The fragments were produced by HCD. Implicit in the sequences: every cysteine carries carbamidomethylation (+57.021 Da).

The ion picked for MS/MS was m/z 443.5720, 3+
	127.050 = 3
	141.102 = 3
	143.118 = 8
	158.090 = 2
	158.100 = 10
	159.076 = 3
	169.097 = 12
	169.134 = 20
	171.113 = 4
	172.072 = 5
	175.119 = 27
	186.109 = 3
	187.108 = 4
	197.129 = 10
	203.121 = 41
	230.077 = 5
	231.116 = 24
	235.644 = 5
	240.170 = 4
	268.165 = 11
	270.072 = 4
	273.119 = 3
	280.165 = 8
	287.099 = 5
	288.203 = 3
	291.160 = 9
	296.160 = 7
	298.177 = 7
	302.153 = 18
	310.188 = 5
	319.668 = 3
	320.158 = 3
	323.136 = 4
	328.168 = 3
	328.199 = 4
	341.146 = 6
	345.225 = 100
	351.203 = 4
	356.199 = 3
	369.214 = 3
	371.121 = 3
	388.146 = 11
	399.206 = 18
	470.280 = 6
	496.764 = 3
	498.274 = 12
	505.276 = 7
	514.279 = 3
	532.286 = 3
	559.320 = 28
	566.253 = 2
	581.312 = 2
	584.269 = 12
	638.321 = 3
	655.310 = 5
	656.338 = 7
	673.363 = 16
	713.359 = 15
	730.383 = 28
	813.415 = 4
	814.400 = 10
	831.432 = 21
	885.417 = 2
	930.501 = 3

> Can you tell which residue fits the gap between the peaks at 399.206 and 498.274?
They sit 99.068 apart, and that matches valine (V) (residue mass 99.068).

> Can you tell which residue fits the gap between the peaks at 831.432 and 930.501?
The gap amounts to 99.069; the matching residue is valine (V) at residue mass 99.068.

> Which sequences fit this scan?
MVAPVTGNDVGIR
Posterior probability: 99%

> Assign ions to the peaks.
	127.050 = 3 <?>
	141.102 = 3 <int. AP-CO>
	143.118 = 8 <int. VA-CO>
	158.090 = 2 <y1-NH3>
	158.100 = 10 <?>
	159.076 = 3 <int. TG>
	169.097 = 12 <int. AP>
	169.134 = 20 <int. PV-CO>
	171.113 = 4 <int. VA>
	172.072 = 5 <int. GN>
	175.119 = 27 <y1>
	186.109 = 3 <?>
	187.108 = 4 <?>
	197.129 = 10 <int. PV>
	203.121 = 41 <a2>
	230.077 = 5 <int. ND>
	231.116 = 24 <b2>
	235.644 = 5 <?>
	240.170 = 4 <?>
	268.165 = 11 <int. VAP>
	270.072 = 4 <?>
	273.119 = 3 <int. TGN>
	280.165 = 8 <y5++>
	287.099 = 5 <int. GND>
	288.203 = 3 <y2>
	291.160 = 9 <?>
	296.160 = 7 <?>
	298.177 = 7 <int. PVT>
	302.153 = 18 <b3>
	310.188 = 5 <?>
	319.668 = 3 <?>
	320.158 = 3 <?>
	323.136 = 4 <?>
	328.168 = 3 <?>
	328.199 = 4 <y3-NH3>
	341.146 = 6 <?>
	345.225 = 100 <y3>
	351.203 = 4 <?>
	356.199 = 3 <?>
	369.214 = 3 <int. APVT>
	371.121 = 3 <?>
	388.146 = 11 <int. TGND>
	399.206 = 18 <b4>
	470.280 = 6 <a5>
	496.764 = 3 <?>
	498.274 = 12 <b5>
	505.276 = 7 <y10-H2O++>
	514.279 = 3 <y10++>
	532.286 = 3 <?>
	559.320 = 28 <y5>
	566.253 = 2 <?>
	581.312 = 2 <b6-H2O>
	584.269 = 12 <int. PVTGND>
	638.321 = 3 <?>
	655.310 = 5 <?>
	656.338 = 7 <b7>
	673.363 = 16 <y6>
	713.359 = 15 <y7-NH3>
	730.383 = 28 <y7>
	813.415 = 4 <y8-H2O>
	814.400 = 10 <y8-NH3>
	831.432 = 21 <y8>
	885.417 = 2 <b9>
	930.501 = 3 <y9>

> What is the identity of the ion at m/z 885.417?
Ion b9 is the peak at m/z 885.417: the first 9 residues (MVAPVTGND), charge 1+.

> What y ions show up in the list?
y1, y2, y3, y5, y6, y7, y8, y9 and y10.

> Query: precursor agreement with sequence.
Computed m/z 443.5712, giving +1.8 ppm error.

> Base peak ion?
That peak, m/z 345.225, is y3: the last 3 residues (GIR), charge 1+.